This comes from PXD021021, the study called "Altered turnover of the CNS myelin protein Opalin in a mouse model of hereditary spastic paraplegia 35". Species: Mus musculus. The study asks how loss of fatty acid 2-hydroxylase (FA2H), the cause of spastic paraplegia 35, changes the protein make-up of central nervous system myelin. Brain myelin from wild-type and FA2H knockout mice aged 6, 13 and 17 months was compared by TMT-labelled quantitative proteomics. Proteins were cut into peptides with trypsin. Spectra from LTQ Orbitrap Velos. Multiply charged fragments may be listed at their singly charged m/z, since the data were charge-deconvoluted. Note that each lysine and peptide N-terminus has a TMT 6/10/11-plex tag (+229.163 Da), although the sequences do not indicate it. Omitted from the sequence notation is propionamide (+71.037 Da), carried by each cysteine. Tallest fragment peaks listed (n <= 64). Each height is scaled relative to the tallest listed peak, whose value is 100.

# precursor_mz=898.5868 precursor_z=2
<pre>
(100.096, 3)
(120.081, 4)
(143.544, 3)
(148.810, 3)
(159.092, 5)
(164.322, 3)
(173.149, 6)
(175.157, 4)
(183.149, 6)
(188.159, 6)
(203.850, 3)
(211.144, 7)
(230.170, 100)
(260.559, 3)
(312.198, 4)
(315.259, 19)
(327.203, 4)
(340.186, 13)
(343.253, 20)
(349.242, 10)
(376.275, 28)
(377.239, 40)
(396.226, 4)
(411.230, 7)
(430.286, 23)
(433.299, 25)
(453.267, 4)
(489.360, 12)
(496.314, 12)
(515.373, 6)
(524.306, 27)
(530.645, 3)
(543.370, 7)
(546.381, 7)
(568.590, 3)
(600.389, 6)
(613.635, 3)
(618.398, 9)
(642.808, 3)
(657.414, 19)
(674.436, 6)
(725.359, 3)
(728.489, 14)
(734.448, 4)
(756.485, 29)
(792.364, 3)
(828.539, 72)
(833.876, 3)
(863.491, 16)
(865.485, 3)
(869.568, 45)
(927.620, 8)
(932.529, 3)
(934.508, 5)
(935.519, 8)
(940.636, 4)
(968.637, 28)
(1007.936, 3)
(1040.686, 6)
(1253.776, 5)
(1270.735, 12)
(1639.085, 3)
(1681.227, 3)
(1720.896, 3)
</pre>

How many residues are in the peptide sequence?
The peptide is 13 residues long.

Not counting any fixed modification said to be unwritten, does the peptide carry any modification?
No reportable modification.

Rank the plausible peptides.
{"ISIGGVLVPLELK": "99%"}

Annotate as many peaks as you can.
230.170 (tag ion), 828.539 (y5), 869.568 (b7), 756.485 (b6), 968.637 (b8), 376.275 (y1), 430.286 (b2), 343.253 (b1), 315.259 (a1), 657.414 (b5), 728.489 (a6), 340.186 (PLE internal), 489.360 (y2), 618.398 (y3), 927.620 (y6), 211.144 (PL internal), 543.370 (b3), 183.149 (PL-28 internal), 515.373 (a3), 1040.686 (y7), 600.389 (b4), 940.636 (a8), 327.203 (IGGV internal), 453.267 (PLEL internal)

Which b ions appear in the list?
b1, b2, b3, b4, b5, b6, b7 and b8.